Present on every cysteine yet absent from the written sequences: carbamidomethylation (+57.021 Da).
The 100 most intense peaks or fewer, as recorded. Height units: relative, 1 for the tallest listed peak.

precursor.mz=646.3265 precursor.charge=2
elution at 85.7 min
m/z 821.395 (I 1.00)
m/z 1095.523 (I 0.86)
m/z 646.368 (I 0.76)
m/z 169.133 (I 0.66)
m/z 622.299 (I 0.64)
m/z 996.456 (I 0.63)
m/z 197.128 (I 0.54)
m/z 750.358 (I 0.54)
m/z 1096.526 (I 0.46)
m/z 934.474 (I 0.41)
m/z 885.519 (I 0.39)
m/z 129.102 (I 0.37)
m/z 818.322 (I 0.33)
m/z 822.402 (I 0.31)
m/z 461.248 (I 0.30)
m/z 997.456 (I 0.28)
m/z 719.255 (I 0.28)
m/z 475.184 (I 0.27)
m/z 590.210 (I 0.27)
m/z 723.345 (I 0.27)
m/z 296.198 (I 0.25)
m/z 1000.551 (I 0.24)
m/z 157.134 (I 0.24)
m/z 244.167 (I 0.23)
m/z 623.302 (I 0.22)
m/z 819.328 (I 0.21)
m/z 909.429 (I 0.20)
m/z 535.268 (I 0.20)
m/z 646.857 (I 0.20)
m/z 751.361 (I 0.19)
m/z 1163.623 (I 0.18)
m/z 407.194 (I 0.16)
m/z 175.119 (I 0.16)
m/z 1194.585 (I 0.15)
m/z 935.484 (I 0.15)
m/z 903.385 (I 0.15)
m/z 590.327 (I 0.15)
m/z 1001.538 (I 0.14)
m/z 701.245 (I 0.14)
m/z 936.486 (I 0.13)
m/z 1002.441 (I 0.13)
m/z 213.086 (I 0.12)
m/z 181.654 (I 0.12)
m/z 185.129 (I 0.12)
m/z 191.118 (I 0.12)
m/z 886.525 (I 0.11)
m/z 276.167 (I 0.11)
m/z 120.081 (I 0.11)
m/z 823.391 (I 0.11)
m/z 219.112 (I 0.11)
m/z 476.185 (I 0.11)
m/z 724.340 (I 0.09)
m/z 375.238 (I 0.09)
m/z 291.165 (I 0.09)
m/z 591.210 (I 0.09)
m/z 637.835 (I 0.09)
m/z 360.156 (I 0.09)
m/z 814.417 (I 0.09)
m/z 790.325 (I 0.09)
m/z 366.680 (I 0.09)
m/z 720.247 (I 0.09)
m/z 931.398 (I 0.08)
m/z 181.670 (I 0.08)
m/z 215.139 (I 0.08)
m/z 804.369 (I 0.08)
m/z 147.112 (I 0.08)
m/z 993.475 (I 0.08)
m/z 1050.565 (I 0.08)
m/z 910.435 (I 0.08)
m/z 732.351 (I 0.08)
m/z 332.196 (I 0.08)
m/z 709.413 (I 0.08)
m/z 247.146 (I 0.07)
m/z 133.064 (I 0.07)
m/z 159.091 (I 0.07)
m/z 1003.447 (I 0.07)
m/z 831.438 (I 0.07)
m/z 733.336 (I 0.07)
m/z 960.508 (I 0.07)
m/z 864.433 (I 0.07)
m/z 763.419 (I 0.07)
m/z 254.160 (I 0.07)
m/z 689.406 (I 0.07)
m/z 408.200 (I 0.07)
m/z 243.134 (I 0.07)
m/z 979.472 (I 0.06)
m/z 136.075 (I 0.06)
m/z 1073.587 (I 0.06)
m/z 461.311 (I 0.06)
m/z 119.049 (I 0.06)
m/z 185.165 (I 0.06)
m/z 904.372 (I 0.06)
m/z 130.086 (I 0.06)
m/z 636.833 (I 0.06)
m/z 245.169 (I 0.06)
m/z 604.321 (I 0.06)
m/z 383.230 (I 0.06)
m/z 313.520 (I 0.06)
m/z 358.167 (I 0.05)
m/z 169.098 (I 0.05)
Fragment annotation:
m/z 120.081: immonium F
m/z 159.091: immonium W
m/z 169.133: a2
m/z 175.119: y1
m/z 197.128: b2
m/z 276.167: y2
m/z 296.198: b3
m/z 383.230: b4
m/z 461.248: y4
m/z 723.345: y6
m/z 909.429: y7
m/z 910.435: y7 13C
m/z 996.456: y8
m/z 997.456: y8 13C
m/z 1095.523: y9
m/z 1096.526: y9 13C
m/z 1194.585: y10
Best candidate: PVVSWFDQGTR
Estimated probability: 99%
Modifications: none; Calculated mass: 1290.6357 Da; Mass error: +2.1 ppm; Intensity explained: 29%; Bond coverage: 8 of 10; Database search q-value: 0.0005; Observed mass: 1290.638 Da

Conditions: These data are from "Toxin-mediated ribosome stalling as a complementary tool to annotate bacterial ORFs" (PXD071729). Material from Mycobacterium tuberculosis H37Rv was analysed. The peptides come from proteins digested with trypsin. Instrument = Orbitrap Eclipse.